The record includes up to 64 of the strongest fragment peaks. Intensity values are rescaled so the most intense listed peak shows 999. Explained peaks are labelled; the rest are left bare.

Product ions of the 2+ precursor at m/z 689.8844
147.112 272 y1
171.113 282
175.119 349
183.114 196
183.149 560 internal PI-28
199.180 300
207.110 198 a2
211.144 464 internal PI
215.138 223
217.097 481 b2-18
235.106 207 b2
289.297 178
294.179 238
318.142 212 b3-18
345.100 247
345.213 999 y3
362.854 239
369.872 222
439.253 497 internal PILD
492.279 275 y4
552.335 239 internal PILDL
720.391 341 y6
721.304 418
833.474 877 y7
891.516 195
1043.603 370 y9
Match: FSTPILDLFPTK (99%)
Formula: C67H103N13O18
Mass error: -0.1 ppm
Matched intensity: 66%
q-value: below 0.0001
Protein: Zinc finger protein Rlf (RLF, Q13129)
Organism: Homo sapiens
Stretches of unproven order: F1-S2, P4-I5, D7-L8, P10-T11

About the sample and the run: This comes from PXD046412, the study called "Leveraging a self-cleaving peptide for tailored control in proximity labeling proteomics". The sample derives from Homo sapiens. The sample: material: cells; extract: streptavidin pull-down of biotinylated proteins. The digest was prepared with trypsin. MS/MS acquired on Q Exactive HF. Multiply charged fragments may be listed at their singly charged m/z, since the data were charge-deconvoluted.